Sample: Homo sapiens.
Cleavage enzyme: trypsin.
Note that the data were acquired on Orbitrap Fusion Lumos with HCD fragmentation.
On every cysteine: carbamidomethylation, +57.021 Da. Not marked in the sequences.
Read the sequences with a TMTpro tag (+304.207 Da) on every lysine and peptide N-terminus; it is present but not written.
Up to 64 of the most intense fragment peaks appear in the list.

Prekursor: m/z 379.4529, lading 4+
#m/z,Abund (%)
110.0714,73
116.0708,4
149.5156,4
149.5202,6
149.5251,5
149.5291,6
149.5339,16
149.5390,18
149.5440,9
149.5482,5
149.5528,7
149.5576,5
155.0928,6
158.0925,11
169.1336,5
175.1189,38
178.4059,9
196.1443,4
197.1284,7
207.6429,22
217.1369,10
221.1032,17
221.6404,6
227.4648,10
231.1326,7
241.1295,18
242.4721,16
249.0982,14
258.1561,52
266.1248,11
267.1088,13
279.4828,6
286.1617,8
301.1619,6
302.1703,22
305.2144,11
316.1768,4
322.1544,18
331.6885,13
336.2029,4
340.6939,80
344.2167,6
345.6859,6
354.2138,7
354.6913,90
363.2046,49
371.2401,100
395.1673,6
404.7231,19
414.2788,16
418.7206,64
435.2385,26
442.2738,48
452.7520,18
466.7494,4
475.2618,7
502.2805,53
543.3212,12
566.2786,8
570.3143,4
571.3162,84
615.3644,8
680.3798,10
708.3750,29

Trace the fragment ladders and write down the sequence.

The neutral mass calculated from the precursor m/z 379.4529 and charge 4+ is 1513.782 Da.

Start at 19.018 (water plus a proton) and follow the y series from the C-terminus:
y1 175.1189: +156.1011 = R
y2 322.1544: +147.0355 = M(+15.99)
y3 435.2385: +113.0841 = L/I
y4 566.2786: +131.0401 = M
Going from the last y ion to the whole peptide (MH+): 948.51 = a gap (residues unknown)

b-ion ladder, read starting at the N-terminus, from a single proton (1.007):
b1 442.2738: +441.2665 = H with the terminal +304.21
b2 571.3162: +129.0424 = E
b3 708.3750: +137.0588 = H

Joining the ladders at b 708.3750 and y 566.2786: 241.14 = a gap (could be L/I + Q, in either order)

Result: HEH[241.14 Da]MLM(+15.99)R, incomplete where a mass is shown. Any L could be I.

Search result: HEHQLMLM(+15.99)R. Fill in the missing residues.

QL accounts for the 241.14 gap (calc. 241.143).
The peptide's calculated mass is 1513.782 Da.

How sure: confident
Identified fragments: H immonium = 110.0714, y(1)-NH3 = 158.0925, y(1) = 175.1189, b(1)²⁺ = 221.6404, internal-EH-H2O = 249.0982, y(2)-CH4SO = 258.1561, internal-HQ = 266.1248, internal-EH = 267.1088, b(4)³⁺ = 279.4828, b(2)²⁺ = 286.1617, cleaved tag = 305.2144, y(2) = 322.1544, b(3)-H2O²⁺ = 345.6859, b(3)²⁺ = 354.6913, y(3)-CH4SO = 371.2401, internal-EHQ = 395.1673, a(1) = 414.2788, b(4)²⁺ = 418.7206, y(3) = 435.2385, b(1) = 442.2738, b(5)-NH3²⁺ = 466.7494, b(5)²⁺ = 475.2618, y(4)-CH4SO = 502.2805, a(2) = 543.3212, y(4) = 566.2786, b(2) = 571.3162, y(5)-CH4SO = 615.3644, a(3) = 680.3798, b(3) = 708.3750